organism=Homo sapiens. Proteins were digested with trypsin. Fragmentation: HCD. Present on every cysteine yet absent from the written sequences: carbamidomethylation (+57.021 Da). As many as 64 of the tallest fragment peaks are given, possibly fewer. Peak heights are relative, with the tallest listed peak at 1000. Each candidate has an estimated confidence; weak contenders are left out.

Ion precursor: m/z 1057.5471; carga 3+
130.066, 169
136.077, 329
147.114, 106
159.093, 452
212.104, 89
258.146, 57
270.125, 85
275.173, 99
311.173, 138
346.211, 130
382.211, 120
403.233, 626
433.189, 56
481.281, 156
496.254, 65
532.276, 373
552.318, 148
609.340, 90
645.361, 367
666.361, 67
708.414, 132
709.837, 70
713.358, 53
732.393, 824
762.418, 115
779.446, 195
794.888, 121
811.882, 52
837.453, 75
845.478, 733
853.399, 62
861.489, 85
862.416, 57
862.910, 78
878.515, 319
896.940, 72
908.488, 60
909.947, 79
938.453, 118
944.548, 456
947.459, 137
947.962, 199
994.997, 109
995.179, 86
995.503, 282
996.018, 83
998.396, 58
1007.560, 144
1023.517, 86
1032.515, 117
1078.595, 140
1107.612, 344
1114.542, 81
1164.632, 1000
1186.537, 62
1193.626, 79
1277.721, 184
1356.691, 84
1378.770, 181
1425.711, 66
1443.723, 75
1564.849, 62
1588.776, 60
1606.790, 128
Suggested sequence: AVPNVANLVEADYSYWTLGYVISLEGAQK [almost certain]
Chemical formula: C146H220N34O45
Monoisotopic mass: 3169.5972 Da
Precursor neutral mass: 3169.619 Da
Order not shown by the fragments: A1-N4
Peak identities: 136.077 [immonium Y]; 147.114 [y1]; 159.093 [immonium W]; 212.104 [internal PN]; 258.146 [y2-NH3]; 275.173 [y2]; 311.173 [internal VPN]; 346.211 [y3]; 382.211 [b4]; 403.233 [y4]; 481.281 [b5]; 496.254 [internal PNVAN]; 532.276 [y5]; 552.318 [b6]; 609.340 [internal PNVANL]; 645.361 [y6]; 666.361 [b7]; 732.393 [y7]; 762.418 [b8-NH3]; 779.446 [b8]; 845.478 [y8]; 861.489 [b9-NH3]; 878.515 [b9]; 944.548 [y9]; 1007.560 [b10]; 1078.595 [b11]; 1107.612 [y10]; 1164.632 [y11]; 1193.626 [b12]; 1277.721 [y12]; 1356.691 [b13]; 1378.770 [y13]; 1425.711 [b14-H2O]; 1443.723 [b14]; 1564.849 [y14]; 1588.776 [b15-H2O]; 1606.790 [b15]